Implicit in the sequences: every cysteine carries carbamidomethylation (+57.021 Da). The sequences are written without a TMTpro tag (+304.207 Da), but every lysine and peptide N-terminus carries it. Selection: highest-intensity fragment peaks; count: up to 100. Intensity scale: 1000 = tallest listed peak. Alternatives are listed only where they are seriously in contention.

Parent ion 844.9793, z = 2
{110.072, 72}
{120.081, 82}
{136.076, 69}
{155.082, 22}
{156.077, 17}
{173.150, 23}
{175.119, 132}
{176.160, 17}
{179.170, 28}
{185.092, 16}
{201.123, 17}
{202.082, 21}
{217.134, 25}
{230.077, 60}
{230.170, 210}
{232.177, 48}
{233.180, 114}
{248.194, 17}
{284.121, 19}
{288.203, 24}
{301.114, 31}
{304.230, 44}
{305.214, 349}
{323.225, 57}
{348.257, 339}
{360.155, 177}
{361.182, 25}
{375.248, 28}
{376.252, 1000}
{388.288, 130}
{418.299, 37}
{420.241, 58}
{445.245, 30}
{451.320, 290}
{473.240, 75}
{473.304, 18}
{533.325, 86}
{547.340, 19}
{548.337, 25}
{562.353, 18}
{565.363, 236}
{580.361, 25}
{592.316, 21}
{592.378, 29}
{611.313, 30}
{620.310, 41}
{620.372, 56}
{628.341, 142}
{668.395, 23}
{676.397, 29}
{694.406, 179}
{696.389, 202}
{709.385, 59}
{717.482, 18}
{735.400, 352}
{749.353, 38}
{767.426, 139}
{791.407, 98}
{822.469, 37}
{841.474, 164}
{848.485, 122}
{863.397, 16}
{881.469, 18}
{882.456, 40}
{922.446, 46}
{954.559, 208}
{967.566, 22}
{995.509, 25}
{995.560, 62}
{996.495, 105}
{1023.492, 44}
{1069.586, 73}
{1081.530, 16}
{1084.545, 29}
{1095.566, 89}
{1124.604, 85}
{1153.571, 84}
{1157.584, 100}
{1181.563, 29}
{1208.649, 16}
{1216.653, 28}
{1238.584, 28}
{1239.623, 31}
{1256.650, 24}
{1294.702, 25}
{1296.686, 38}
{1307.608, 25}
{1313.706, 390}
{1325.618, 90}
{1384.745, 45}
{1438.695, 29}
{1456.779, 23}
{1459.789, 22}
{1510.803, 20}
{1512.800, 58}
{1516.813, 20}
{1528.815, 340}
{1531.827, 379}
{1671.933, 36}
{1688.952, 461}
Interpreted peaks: y_1 +K = 451.320, y_2 +N = 565.363, y_3 +E = 694.406, y_4 +F = 841.474, y_5 +L = 954.559, y_6 +D = 1069.586, y_7 +F = 1216.653, y_8 +P = 1313.706, b_1 +A = 376.252, b_2 +P = 473.304, b_3 +F = 620.372, b_4 +D = 735.400, b_5 +L = 848.485, b_6 +F = 995.560, b_7 +E = 1124.604, y_2-NH3 = 548.337, y_3-H2O = 676.397, y_8-NH3 = 1296.686, a_1 = 348.257, a_3 = 592.378, prec = 1688.952, PFD internal = 360.155, PFDL internal = 473.240, PFDLF internal = 620.310, PFDLFE internal = 749.353, Imm-F = 120.081, whole tag = 305.214
Shortlist:
- APFDLFENK [0.99]
Mods: only the fixed ones
Molecular formula: C67[13C]14H123N13[15N]4O21
Bonds covered: 8 of 8
Protein's organism: Python bivittatus

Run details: Species of origin: Python bivittatus. Experimental condition: material: heart ventricle tissue; mixed: pooled feeding timepoints (TMT multiplex). The protein sample was treated with trypsin for digestion. Data were collected on Q Exactive HF-X. Multiply charged fragments may be listed at their singly charged m/z, since the data were charge-deconvoluted.